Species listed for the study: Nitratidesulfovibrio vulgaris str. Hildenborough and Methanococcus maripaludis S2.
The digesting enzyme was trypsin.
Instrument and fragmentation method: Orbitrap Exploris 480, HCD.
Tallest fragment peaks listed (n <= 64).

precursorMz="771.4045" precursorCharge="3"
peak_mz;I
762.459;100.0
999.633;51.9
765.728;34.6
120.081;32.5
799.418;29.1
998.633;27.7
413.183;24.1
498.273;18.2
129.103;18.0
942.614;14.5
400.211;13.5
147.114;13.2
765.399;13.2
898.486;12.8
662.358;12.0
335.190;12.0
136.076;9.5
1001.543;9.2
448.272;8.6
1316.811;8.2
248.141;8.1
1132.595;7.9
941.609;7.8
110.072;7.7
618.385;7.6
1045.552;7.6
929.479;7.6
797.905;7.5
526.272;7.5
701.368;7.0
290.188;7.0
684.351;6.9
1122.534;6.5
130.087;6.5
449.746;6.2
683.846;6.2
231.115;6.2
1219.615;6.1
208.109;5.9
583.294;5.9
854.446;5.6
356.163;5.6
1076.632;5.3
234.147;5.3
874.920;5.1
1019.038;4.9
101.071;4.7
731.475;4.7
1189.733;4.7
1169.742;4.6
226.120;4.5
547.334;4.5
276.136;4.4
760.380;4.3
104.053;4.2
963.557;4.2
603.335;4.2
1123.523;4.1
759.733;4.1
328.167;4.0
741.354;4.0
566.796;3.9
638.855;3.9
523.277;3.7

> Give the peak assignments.
147.114  y1 +K
547.334  y5
662.358  y6 +D
799.418  y7 +H
400.211  y7 2+
898.486  y8 +V
449.746  y8 2+
1045.552  y9 +F
523.277  y9 2+
1132.595  y10 +S
566.796  y10 2+
1219.615  y11 +S
683.846  y12 2+ +F
741.354  y13 2+ +D
797.905  y14 2+ +I
854.446  y15 2+ +I
1019.038  y18 2+ +SNK
276.136  b2 +QF
129.103  y1-H2O
130.087  y1-NH3
701.368  b6-NH3
929.479  b8-NH3
874.920  b15-NH3 2+
101.071  a1
248.141  a2
765.399  precursor-H2O 3+
765.728  precursor-NH3 3+
104.053  M immonium
110.072  H immonium
120.081  F immonium
684.351  y12 2+ iso1

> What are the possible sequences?
QFSNKIIDFSSFVHDVLGMK
Match probability: 0.99
Probably mixed in: QPFGIGPIIGLITSK/2 at m/z 770.96, with b2 226.120, y2 234.147, y6 618.385, y7 731.475, y9 941.609, y10 998.633